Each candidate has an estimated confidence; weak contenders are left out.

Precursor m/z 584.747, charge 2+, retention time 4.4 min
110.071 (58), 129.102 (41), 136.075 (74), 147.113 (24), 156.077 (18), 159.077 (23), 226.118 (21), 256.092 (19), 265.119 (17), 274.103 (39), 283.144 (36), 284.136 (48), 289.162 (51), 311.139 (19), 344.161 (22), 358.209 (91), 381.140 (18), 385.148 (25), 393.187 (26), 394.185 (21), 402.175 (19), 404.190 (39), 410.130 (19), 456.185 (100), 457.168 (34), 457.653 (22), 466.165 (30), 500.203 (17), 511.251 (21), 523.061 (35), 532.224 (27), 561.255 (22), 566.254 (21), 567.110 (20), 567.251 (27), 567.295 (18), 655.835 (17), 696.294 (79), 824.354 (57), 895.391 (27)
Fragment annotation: 289.162 y3; 404.190 y4; 567.251 y5; 696.294 y6; 824.354 y7; 895.391 y8; 159.077 b2; 274.103 b3; 256.092 b3-H2O; 136.075 immonium Y
Putative peptide: ASDAQEYDGGR
Estimated probability: 99%
Modifications: none | Elemental formula: C46H69N15O21 | Calculated mass: 1167.4792 Da | Matched intensity: 32% | Backbone bonds with an ion: 7 of 10 | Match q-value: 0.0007 | Source protein: Protein disulfide-isomerase A6 homolog (CaBP1, Q9V438) | Protein's organism: Drosophila melanogaster | Observed mass: 1167.479 Da | Stretches of unproven order: A1-S2, G9-R11

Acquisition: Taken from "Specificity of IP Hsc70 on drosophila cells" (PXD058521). Species sampled: Drosophila melanogaster. Sample conditions: material: cells. Digestion was done with trypsin. Setup: Q Exactive HF, HCD.